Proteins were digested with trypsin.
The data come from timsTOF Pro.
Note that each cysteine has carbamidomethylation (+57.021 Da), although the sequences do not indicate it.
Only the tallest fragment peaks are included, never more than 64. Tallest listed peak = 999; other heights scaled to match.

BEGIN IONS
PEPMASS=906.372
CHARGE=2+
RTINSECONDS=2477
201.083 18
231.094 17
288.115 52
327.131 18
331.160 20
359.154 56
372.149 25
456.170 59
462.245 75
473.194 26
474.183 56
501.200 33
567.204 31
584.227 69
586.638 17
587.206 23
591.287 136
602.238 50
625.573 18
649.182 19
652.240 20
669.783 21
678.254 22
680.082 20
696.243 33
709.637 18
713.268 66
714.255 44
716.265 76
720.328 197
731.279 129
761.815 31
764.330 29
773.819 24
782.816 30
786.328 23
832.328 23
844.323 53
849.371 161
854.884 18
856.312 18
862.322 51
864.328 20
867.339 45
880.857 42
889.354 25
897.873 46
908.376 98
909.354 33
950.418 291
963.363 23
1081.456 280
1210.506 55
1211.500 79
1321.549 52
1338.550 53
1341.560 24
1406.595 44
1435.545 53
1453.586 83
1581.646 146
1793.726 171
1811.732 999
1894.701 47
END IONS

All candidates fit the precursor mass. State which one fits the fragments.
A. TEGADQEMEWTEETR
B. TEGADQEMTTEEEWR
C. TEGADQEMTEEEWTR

Option: C; peptide: TEGADQEMTEEEWTR. Matched b and y ions stand at 14 for A, 16 for B and 19 for C.

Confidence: confident
Ions assigned: 462.245 -> y3, 591.287 -> y4, 720.328 -> y5, 849.371 -> y6, 950.418 -> y7, 1081.456 -> y8, 1210.506 -> y9, 1338.550 -> y10, 669.783 -> y10^2, 1453.586 -> y11, 1581.646 -> y13, 231.094 -> b2, 288.115 -> b3, 359.154 -> b4, 474.183 -> b5, 602.238 -> b6, 731.279 -> b7, 862.322 -> b8, 963.363 -> b9, 1321.549 -> y10-17, 782.816 -> y13-17^2, 456.170 -> b5-18, 584.227 -> b6-18, 713.268 -> b7-18, 714.255 -> b7-17, 844.323 -> b8-18, 331.160 -> a4, 1811.732 -> prec, 372.149 -> GADQ internal, 1211.500 -> y9+i